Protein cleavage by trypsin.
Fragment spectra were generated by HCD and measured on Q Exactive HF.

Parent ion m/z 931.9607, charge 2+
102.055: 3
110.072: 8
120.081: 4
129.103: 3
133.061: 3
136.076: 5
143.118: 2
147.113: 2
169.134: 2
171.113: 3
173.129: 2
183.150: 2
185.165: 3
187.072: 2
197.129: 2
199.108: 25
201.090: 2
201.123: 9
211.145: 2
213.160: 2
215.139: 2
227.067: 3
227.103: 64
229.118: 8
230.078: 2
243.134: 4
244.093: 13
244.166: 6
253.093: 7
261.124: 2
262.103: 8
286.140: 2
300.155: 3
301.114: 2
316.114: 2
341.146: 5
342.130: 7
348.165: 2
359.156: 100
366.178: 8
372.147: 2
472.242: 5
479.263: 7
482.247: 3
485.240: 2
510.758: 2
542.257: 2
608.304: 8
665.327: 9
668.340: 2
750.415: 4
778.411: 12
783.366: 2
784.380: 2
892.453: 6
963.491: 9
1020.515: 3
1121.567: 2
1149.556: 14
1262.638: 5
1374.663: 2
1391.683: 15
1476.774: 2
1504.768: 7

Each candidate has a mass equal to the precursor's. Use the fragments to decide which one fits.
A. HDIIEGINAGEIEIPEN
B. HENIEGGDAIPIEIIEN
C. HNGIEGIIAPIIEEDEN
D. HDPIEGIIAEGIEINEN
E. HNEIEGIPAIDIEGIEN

The answer is A, HDIIEGINAGEIEIPEN. Totals of matched b and y ions: 19 for A, 2 for B, 2 for C, 4 for D and 2 for E.

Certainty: 99%
Assigned peaks:
133.06 y1
262.10 y2
359.16 y3
472.24 y4
253.09 b2
366.18 b3
479.26 b4
608.30 b5
665.33 b6
778.41 b7
892.45 b8
963.49 b9
482.25 b9(2+)
1020.52 b10
510.76 b10(2+)
1149.56 b11
1262.64 b12
1391.68 b13
1504.77 b14
244.09 y2-18
341.15 y3-18
342.13 y3-17
348.17 b3-18
1374.66 b13-17
750.42 a7
1121.57 a11
1476.77 a14
143.12 GI-28 internal
171.11 GI internal
183.15 IP-28 internal
187.07 EG internal
199.11 PE-28 internal
201.12 DI-28 internal
211.15 IP internal
215.14 IE-28 internal
227.10 PE internal
229.12 DI internal
243.13 IE internal
300.16 IEG internal
102.06 imm(E)
110.07 imm(H)